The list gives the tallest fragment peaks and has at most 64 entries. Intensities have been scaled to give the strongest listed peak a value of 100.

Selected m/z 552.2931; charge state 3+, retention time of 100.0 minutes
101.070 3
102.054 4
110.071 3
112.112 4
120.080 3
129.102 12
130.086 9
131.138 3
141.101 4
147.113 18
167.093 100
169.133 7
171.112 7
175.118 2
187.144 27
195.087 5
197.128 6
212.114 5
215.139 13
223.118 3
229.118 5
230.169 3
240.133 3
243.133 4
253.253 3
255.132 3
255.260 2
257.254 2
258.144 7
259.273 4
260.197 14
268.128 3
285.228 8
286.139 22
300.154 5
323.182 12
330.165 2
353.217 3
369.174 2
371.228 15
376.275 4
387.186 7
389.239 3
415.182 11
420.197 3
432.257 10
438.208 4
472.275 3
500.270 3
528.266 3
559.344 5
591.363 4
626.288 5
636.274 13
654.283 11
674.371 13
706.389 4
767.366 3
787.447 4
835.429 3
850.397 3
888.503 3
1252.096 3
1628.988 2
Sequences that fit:
1) [Carbamidomethyl]-HKDDTITLDGIEIK | likely
2) H[Carbamidomethyl]KDDTITLDGIEIK | long shot
Source protein: Uncharacterized protein (MGAL_10B032349, A0A8B6FAJ5)
Species: Mytilus galloprovincialis
Annotated peaks for the leading candidate: a1 (167.093), internal-TI-CO (187.144), internal-LDG (286.139), y1 (147.113), y3-H2O (371.228), y2 (260.197), internal-TI (215.139), b5-H2O (636.274), y6 (674.371), y1-H2O (129.102), b2 (323.182), b5 (654.283), internal-DGIE (415.182), y1-NH3 (130.086), internal-TLDG (387.186), internal-GI (171.112), internal-TI-H2O (197.128), b1 (195.087), a5 (626.288), internal-GIE (300.154), y5 (559.344), internal-LD (229.118), internal-IE (243.133), b3 (438.208), y7 (787.447), imm. E (102.054), y3 (389.239), y8 (888.503), b7-H2O (850.397), b6 (767.366), imm. H (110.071), b3-H2O (420.197), internal-DTI (330.165)

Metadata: The biological source of the sample is Mytilus galloprovincialis. Experimental condition: run type: fraction series; material: hemocytes; tmt mix: 5 control and 5 Vibrio splendidus infected pools; fraction: high pH fraction 1. Proteins were subjected to digestion with trypsin. Spectrometer: LTQ Orbitrap Elite.